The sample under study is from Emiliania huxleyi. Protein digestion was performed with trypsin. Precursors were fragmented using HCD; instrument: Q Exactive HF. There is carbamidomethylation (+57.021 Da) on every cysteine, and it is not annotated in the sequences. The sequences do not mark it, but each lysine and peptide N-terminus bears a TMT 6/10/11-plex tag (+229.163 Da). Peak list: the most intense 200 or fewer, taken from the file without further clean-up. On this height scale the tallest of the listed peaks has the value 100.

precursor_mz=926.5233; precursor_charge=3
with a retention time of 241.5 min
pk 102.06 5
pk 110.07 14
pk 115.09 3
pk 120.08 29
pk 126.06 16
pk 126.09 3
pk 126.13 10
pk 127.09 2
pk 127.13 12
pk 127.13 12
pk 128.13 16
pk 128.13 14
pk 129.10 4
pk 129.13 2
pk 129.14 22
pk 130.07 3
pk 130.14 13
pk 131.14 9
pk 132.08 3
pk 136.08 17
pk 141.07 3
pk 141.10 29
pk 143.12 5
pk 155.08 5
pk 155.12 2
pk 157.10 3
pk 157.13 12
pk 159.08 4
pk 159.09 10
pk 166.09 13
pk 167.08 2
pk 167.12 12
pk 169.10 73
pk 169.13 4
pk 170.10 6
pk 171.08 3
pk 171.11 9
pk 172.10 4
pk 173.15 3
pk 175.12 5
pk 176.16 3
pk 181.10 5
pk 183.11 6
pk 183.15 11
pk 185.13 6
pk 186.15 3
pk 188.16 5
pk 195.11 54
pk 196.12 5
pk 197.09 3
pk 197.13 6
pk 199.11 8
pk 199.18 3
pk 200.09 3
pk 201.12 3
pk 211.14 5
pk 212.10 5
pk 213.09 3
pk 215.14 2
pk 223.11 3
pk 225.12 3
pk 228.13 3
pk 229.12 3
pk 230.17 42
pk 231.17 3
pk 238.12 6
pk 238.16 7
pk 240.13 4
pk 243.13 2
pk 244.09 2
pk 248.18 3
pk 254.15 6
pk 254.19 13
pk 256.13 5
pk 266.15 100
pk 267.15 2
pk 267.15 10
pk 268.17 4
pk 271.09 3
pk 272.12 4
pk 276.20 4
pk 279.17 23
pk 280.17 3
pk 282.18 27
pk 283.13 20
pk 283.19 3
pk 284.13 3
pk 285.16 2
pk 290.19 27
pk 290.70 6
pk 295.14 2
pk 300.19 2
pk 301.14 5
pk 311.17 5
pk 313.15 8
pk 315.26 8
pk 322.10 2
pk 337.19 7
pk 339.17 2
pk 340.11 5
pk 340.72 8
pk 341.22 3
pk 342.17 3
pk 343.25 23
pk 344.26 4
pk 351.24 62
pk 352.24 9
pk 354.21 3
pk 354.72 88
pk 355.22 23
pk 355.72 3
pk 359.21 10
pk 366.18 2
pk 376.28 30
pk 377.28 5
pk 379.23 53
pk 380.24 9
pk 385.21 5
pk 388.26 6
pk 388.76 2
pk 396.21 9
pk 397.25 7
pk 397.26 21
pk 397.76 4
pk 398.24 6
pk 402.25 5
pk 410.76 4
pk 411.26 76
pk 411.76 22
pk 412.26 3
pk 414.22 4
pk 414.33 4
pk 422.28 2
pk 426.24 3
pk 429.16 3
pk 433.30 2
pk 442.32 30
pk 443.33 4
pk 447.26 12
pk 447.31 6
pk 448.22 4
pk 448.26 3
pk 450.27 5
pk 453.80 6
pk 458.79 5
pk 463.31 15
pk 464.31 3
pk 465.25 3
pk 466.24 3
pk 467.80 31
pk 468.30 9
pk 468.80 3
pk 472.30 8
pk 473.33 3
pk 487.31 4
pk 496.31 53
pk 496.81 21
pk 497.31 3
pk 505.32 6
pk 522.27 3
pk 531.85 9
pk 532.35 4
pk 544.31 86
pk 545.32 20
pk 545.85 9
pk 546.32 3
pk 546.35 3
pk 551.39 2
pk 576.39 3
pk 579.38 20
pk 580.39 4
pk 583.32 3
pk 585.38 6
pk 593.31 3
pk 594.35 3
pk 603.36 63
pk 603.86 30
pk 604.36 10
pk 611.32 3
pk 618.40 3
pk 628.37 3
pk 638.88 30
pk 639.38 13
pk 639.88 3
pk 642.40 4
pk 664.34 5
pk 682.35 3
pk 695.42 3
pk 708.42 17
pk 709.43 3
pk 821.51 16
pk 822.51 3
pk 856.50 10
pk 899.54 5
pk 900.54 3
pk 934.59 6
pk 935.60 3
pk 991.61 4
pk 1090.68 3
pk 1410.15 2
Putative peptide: LVHEILGVDALYPTGGLGGAAPPAIF, probability 50% / LVHELLGVDALYPTGGLGGAAPPAIF, probability 50%
Mass alone cannot separate the I and L versions.
Precursor neutral mass: 2776.548 Da
Peak annotations (first sequence): immonium E = 102.06, immonium H = 110.07, immonium F = 120.08, tag reporter = 126.13, tag reporter = 127.13, tag reporter = 127.13, tag reporter = 128.13, tag reporter = 128.13, internal GV-CO = 129.10, tag reporter = 129.13, tag reporter = 129.14, tag reporter = 130.14, tag reporter = 131.14, immonium Y = 136.08, internal TG-H2O = 141.07, internal AP-CO = 141.10, internal LG-CO = 143.12, internal GV = 157.10, internal AL-CO = 157.13, internal TG = 159.08, y1+ = 166.09, internal PP-CO = 167.12, internal AP = 169.10, internal AP iso1 = 170.10, internal LG = 171.11, internal PT-H2O = 181.10, internal AL = 185.13, internal PP = 195.11, internal PP iso1 = 196.12, internal PT = 199.11, internal EI-CO = 215.14, internal EI-H2O = 225.12, internal GGL = 228.13, whole tag = 230.17, whole tag iso1 = 231.17, internal PTG-H2O = 238.12, internal AAP = 240.13, internal EI = 243.13, internal PTG = 256.13, internal APP = 266.15, internal APP iso1 = 267.15, internal GVD = 272.12, y2+ = 279.17, y2+ iso1 = 280.17, internal PAI = 282.18, internal PAI iso1 = 283.19, internal GGLG = 285.16, b3++ = 290.19, b3++ iso1 = 290.70, internal PTGG = 313.15, a1+ = 315.26, internal AAPP = 337.19, b1+ = 343.25, b1+ iso1 = 344.26, b4++ = 354.72, b4++ iso1 = 355.22, b4++ iso2 = 355.72, internal VHE = 366.18, internal PPAI = 379.23, internal PPAI iso1 = 380.24, internal LGVD = 385.21, b5-H2O++ = 402.25, b5++ = 411.26, b5++ iso1 = 411.76, b5++ iso2 = 412.26, a2+ = 414.33, internal PTGGL = 426.24, b2+ = 442.32, b2+ iso1 = 443.33, y4+ = 447.26, y4+ iso1 = 448.26, b6-H2O++ = 458.79, b6++ = 467.80, b6++ iso1 = 468.30, b6++ iso2 = 468.80, b7-H2O++ = 487.31, b7++ = 496.31, b7++ iso1 = 496.81, b7++ iso2 = 497.31, y5+ = 544.31, y5+ iso1 = 545.32, b8++ = 545.85, y5+ iso2 = 546.32, b8++ iso1 = 546.35, a3+ = 551.39, b3+ = 579.38, b3+ iso1 = 580.39, b9-H2O++ = 594.35, b9++ = 603.36, b9++ iso1 = 603.86, b9++ iso2 = 604.36, b10++ = 638.88, b10++ iso1 = 639.38, b10++ iso2 = 639.88, b11++ = 695.42, b4+ = 708.42, b4+ iso1 = 709.43, b5+ = 821.51, b5+ iso1 = 822.51, b6+ = 934.59, b6+ iso1 = 935.60, b7+ = 991.61, b8+ = 1090.68